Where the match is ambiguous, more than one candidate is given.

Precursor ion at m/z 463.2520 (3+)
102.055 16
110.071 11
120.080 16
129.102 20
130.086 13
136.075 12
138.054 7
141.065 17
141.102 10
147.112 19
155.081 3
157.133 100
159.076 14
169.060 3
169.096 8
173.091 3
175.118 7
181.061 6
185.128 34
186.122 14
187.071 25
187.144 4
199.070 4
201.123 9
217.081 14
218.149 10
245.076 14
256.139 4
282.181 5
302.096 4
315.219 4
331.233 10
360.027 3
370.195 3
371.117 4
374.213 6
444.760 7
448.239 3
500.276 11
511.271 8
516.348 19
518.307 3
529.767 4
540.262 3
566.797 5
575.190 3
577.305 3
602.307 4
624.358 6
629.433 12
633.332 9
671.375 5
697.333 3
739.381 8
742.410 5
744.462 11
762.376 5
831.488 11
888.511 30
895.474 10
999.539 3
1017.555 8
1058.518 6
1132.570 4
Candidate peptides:
1. AIADEEEKKVQK 90%
Calculated monoisotopic mass: 1386.7355 Da
Precursor neutral mass: 1386.734 Da
Annotation: 102.055 (imm E) | 129.102 (y1-H2O) | 130.086 (y1-NH3) | 147.112 (y1) | 157.133 (a2) | 185.128 (b2) | 444.760 (y7++) | 500.276 (y8-H2O++) | 566.797 (y9++) | 602.307 (y10++) | 888.511 (y7) | 999.539 (y8-H2O) | 1017.555 (y8) | 1132.570 (y9)

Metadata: The sample material stems from Mytilus edulis. Sample conditions: material: digestive gland mitochondria; extract: phosphoprotein enrichment; treatment: normoxic control. Cleavage enzyme: trypsin. MS used: Q Exactive.